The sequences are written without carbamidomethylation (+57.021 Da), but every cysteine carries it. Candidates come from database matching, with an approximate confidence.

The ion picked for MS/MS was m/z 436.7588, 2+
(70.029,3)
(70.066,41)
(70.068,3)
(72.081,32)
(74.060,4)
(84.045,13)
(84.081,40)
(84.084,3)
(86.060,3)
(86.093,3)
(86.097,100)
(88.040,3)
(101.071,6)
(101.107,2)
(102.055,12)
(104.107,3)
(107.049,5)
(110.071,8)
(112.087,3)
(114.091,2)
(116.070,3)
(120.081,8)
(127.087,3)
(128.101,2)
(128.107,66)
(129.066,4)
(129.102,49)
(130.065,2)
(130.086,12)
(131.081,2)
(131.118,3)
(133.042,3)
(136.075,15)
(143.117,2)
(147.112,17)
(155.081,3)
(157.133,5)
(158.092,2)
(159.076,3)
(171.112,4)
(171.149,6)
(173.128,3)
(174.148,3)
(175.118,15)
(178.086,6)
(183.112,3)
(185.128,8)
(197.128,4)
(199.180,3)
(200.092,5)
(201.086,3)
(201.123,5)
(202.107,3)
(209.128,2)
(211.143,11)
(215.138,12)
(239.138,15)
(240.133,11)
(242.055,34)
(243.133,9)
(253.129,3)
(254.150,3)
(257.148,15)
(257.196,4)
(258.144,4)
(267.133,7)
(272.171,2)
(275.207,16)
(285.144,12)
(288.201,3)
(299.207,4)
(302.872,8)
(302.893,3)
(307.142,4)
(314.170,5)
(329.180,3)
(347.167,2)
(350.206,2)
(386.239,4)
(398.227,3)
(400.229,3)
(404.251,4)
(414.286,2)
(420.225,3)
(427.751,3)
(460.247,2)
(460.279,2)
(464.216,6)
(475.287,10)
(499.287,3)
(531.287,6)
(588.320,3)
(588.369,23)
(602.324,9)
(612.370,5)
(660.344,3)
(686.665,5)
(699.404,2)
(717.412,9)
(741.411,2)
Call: (ac)-LELAEKK, 0.45 or (ac)-LEIAEKK, 0.45
The I/L forms fit the peaks equally well.
Observed mass: 871.503 Da
Explained peaks for the leading candidate: 84.045 = Imm-E-H2O, 84.081 = Imm-K-NH3, 86.097 = Imm-L/I, 101.107 = Imm-K, 102.055 = Imm-E, 128.107 = a1, 129.102 = y1-H2O, 130.086 = y1-NH3, 147.112 = y1, 257.148 = a2, 257.196 = y2-H2O, 267.133 = b2-H2O, 275.207 = y2, 285.144 = b2, 314.170 = int ELA, 329.180 = int AEK, 350.206 = y6-H2O++, 386.239 = y3-H2O, 398.227 = b3, 404.251 = y3, 427.751 = p-H2O++, 475.287 = y4, 588.369 = y5, 699.404 = y6-H2O, 717.412 = y6

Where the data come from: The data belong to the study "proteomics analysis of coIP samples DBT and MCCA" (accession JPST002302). The sample derives from Mus musculus. Recorded for this sample: genotype: wild type; treatment: anti-MCCA antibody pull-down. The protease here was trypsin. Fragmentation: HCD; instrument: Q Exactive.